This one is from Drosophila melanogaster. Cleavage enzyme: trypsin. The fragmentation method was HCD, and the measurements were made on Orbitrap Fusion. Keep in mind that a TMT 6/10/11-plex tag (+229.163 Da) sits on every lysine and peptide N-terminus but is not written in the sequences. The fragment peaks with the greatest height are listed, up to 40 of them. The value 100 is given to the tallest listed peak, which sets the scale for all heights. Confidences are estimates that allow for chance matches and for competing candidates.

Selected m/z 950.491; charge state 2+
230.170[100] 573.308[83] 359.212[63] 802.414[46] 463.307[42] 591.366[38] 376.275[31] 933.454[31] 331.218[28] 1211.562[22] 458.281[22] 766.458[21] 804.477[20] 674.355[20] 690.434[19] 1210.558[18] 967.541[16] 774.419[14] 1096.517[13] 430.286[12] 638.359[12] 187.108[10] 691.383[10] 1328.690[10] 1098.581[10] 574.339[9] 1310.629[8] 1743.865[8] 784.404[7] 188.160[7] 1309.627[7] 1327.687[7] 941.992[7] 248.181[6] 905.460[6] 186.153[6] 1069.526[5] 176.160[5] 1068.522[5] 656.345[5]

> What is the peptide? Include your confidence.
EVDTQMYNVQSK (0.90)

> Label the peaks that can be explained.
ion	m/z
whole tag	230.170
a1	331.218
b1	359.212
y1	376.275
a2	430.286
b2	458.281
y2	463.307
b3	573.308
y3-NH3	574.339
y3	591.366
b4-H2O	656.345
b4	674.355
y4	690.434
a5	774.419
b5-H2O	784.404
b5	802.414
y5	804.477
a6	905.460
b6	933.454
p-NH3++	941.992
y6	967.541
a7	1068.522
a7 iso1	1069.526
b7	1096.517
y7	1098.581
b8	1210.558
b8 iso1	1211.562
b9	1309.627
b9 iso1	1310.629
y9	1327.687
y9 iso1	1328.690

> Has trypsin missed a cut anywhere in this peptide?
Missed sites: 0.

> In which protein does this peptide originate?
Tubulin beta chain (betaTub97EF, Q9VAX7), residues 325 to 336.